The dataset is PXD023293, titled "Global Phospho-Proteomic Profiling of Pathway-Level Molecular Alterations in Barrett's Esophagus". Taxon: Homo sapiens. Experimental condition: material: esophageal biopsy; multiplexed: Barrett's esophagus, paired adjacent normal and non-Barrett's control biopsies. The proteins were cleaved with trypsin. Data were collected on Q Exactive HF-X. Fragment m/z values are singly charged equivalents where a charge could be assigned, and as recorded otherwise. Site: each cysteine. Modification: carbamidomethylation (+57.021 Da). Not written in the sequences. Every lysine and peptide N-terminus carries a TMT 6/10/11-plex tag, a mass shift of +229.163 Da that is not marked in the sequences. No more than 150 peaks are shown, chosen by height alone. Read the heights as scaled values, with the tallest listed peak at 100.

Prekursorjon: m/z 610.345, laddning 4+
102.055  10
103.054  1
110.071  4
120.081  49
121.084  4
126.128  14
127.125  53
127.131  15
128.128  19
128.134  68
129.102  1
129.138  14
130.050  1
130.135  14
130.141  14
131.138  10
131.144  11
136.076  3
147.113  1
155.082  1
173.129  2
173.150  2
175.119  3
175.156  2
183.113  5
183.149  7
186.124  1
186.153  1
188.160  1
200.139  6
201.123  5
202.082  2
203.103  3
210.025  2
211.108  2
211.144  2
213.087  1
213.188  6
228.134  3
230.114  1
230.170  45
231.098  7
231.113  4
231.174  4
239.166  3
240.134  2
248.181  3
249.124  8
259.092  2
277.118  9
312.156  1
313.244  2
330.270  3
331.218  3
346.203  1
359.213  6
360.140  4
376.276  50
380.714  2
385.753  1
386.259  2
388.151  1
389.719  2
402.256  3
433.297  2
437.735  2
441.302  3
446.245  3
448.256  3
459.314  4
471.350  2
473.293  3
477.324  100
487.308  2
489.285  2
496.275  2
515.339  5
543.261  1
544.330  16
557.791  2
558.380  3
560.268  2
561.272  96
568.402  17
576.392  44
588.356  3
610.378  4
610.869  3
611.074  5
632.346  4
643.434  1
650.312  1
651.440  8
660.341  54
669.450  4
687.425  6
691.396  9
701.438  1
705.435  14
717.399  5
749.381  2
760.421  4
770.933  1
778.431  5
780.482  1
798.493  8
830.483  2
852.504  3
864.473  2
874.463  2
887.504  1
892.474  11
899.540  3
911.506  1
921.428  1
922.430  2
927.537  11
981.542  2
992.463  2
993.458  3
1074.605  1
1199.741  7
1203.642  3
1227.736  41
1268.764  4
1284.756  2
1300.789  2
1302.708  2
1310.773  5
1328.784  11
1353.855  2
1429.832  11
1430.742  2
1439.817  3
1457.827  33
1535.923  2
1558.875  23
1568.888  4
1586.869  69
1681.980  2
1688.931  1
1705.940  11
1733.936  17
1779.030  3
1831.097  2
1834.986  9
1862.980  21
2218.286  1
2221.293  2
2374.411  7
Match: ESDVPLKTEEFEVTK (prob. 0.99)
Modifications: only the fixed ones
Molecular formula: C101[13C]12H183N20[15N]3O35
Calculated mass: 2437.3561 Da
Explained intensity: 83%
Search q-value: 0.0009
Taxon: Homo sapiens
Order taken from the database: none
Labelled peaks: y1 at 376.276 | y2 at 477.324 | y2++ at 239.166 | y3 at 576.392 | y4 at 705.435 | y5 at 852.504 | y6 at 981.542 | y9 at 1568.888 | y10 at 1681.980 | y11 at 1779.030 | b1 at 359.213 | b2 at 446.245 | b3 at 561.272 | b4 at 660.341 | b7 at 1227.736 | b8 at 1328.784 | b9 at 1457.827 | b10 at 1586.869 | b11 at 1733.936 | b12 at 1862.980 | y2-H2O at 459.314 | y3-H2O at 558.380 | y4-H2O at 687.425 | b3-H2O at 543.261 | b8-H2O at 1310.773 | b9-H2O at 1439.817 | a1 at 331.218 | a4 at 632.346 | a7 at 1199.741 | a8 at 1300.789 | a9 at 1429.832 | a10 at 1558.875 | a11 at 1705.940 | a12 at 1834.986 | internal VT-CO at 173.129 | internal VT-H2O at 183.113 | internal PL-CO at 183.149 | internal VT at 201.123 | internal TE-CO at 203.103 | internal PL at 211.144 | internal TE-H2O at 213.087 | internal TE at 231.098 | internal EF-CO at 249.124 | internal EE at 259.092 | internal EF at 277.118 | internal DVP at 312.156 | internal TEE at 360.140 | internal LK at 471.350 | internal PLK at 568.402 | internal KTE at 588.356 | internal PLKT at 669.450 | internal LKTE at 701.438 | internal KTEE at 717.399 | internal PLKTE at 798.493 | internal PLKTEE at 927.537 | imm(E) at 102.055 | imm(F) at 120.081 | whole tag at 230.170 | reporter ion at 126.128 | reporter ion at 127.125 | reporter ion at 127.131 | reporter ion at 128.128 | reporter ion at 128.134 | reporter ion at 129.138 | reporter ion at 130.135 | reporter ion at 130.141 | reporter ion at 131.138 | reporter ion at 131.144 | imm(F) isotope at 121.084 | whole tag isotope at 231.174